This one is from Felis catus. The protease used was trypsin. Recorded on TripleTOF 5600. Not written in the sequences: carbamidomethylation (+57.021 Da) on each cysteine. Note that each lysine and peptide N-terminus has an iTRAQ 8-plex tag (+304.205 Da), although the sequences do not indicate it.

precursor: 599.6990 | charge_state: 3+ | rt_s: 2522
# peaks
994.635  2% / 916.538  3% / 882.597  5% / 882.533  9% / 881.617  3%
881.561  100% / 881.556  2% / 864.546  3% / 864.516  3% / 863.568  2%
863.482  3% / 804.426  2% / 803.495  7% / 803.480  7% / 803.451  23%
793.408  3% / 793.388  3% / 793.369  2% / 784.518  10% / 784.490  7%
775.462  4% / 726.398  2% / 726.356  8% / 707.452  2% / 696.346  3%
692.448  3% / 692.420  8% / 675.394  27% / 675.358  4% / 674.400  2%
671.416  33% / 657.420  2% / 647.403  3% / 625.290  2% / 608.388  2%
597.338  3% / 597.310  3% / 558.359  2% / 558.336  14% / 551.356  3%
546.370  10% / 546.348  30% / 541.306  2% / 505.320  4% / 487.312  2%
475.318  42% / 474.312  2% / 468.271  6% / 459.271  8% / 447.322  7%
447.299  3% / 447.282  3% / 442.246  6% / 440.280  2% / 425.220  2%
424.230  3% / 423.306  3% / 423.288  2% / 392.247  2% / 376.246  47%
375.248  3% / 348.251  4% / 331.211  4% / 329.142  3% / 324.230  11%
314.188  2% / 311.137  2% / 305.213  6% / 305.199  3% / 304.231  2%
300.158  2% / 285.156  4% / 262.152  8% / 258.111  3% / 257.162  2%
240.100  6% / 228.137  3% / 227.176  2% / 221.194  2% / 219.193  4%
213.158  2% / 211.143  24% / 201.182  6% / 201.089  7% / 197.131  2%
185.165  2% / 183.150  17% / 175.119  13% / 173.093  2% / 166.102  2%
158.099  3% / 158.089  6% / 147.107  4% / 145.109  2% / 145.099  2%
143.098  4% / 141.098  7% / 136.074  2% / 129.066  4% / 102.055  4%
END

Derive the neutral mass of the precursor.
1796.075 Da; that is (m/z − 1.00728) times 3.

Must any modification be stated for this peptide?
No, none to report.

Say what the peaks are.
mz,ion
175.119,y1 +R
331.211,y3 +GV
459.271,y4 +Q
558.336,y5 +V
671.416,y6 +L
784.490,y7 +L
881.556,y8 +P
994.635,y9 +I
376.246,b1 +A
475.318,b2 +V
546.348,b3 +A
675.394,b4 +E
803.451,b5 +Q
916.538,b6 +I
257.162,y2-NH3
314.188,y3-NH3
442.246,y4-NH3
541.306,y5-NH3
864.516,y8-NH3
348.251,a1
447.322,a2
647.403,a4
775.462,a5
183.150,int. IP-CO
185.165,int. LV-CO
211.143,int. IP
213.158,int. LV
227.176,int. LL
285.156,int. VQG
311.137,int. AEQ-H2O
329.142,int. AEQ
551.356,int. PLLVQ
102.055,immonium E
305.213,cleaved tag

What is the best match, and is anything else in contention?
AVAEQIPLLVQGVR [0.99]

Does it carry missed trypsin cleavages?
Zero missed sites.

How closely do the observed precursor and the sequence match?
Theoretical m/z = 599.7015, thus error = -4.2 ppm.

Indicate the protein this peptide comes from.
Talin 1 (TLN1, A0ABI7X3Y4), residues 975 to 988.